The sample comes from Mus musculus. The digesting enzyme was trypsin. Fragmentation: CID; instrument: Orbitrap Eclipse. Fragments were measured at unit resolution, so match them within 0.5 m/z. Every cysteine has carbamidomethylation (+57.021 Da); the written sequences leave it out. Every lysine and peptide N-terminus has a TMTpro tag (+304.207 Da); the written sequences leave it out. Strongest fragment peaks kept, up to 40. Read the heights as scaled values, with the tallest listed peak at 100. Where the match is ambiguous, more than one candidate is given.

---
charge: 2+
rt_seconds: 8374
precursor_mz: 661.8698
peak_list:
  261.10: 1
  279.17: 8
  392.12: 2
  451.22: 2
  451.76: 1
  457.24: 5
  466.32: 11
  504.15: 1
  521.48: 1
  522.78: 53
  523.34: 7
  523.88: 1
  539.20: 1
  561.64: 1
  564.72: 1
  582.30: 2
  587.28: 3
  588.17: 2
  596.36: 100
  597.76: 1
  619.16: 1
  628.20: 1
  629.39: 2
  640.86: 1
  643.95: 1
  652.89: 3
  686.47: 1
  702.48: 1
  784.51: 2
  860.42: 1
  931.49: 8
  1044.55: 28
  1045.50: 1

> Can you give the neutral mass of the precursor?
It comes to 1321.725 Da, via (m/z − 1.00728) × 2.

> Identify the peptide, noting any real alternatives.
SFYGTALFL
Confidence: 99%

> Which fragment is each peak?
- 279.17: y(2)
- 652.89: p-H2O^2+
- 931.49: y(8) or b(6)
- 1044.55: b(7)
- 1045.50: b(7) isotope

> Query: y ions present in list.
y2.

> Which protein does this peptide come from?
Fatty acid synthase (Fasn, P19096), residues 1388 to 1396.

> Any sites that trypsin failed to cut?
Zero missed sites.